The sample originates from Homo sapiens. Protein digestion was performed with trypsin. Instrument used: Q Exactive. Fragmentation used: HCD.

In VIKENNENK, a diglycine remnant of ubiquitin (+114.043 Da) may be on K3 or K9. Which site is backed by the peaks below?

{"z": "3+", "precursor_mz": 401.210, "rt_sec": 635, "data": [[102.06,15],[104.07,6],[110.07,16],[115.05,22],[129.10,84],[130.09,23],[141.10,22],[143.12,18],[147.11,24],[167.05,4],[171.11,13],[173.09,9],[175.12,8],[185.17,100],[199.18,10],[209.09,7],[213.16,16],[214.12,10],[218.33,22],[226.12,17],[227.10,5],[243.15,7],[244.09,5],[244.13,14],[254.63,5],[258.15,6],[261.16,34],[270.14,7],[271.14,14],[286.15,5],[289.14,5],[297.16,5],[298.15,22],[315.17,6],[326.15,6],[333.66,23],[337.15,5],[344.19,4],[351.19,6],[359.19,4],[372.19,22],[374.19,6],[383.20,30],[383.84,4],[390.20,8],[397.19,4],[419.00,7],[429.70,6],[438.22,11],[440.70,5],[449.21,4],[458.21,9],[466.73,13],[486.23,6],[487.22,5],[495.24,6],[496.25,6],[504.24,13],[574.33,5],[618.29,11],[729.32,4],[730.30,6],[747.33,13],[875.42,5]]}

y1 at 147.11, y3 at 390.20 and y6 at 747.33 can be explained by K3 but not by K9. VIK[GG]ENNENK, with K3 as the site.

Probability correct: 0.99
Peak assignments: 102.06 = immonium E, 129.10 = y1-H2O, 130.09 = y1-NH3, 147.11 = y1, 185.17 = a2, 213.16 = b2, 243.15 = y2-H2O, 244.13 = y2-NH3, 261.16 = y2, 372.19 = y3-H2O, 390.20 = y3, 486.23 = y4-H2O, 487.22 = y4-NH3, 495.24 = y7^2, 504.24 = y4, 618.29 = y5, 729.32 = y6-H2O, 730.30 = y6-NH3, 747.33 = y6